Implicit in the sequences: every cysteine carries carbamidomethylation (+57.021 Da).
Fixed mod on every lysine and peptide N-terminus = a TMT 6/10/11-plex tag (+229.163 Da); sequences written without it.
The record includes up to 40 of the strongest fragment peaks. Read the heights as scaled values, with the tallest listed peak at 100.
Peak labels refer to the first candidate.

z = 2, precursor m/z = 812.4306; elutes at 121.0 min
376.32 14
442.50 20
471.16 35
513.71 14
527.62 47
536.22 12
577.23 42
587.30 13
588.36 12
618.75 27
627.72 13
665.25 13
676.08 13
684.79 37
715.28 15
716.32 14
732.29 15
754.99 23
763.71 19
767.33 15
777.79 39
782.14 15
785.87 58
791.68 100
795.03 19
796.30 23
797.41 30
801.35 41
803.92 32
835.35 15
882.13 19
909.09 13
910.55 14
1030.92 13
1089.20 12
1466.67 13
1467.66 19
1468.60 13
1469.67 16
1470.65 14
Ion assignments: 376.32 = y(1)+ +K, 536.22 = y(2)+ +C, 665.25 = y(3)+ +E, 796.30 = y(4)+ +M, 587.30 = b(3)+ +DLE, 715.28 = b(4)+ +Q
Best candidate: DLEQLMECK
P(correct): 90%
Modifications: only the fixed ones
Formula: C63[13C]8H120N14[15N]2O22S2
Precursor error: +3.3 ppm
Matched intensity: 10%
From protein: Intraflagellar transport protein 81 homolog (IFT81, Q8WYA0)
Protein positions: 641-649
Observed mass: 1622.847 Da

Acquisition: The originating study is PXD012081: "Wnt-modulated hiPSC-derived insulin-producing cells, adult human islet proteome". The material is from Homo sapiens. Recorded for this sample: run type: fraction series; material: hiPSC-derived pancreatic endocrine cells and adult pancreatic islets (mixed in TMT pool); extract: basic pH reversed-phase peptide fraction. The digestion used trypsin. Precursors were fragmented using CID; instrument: Orbitrap Fusion. Low-resolution MS/MS; allow 0.5 m/z on fragment masses.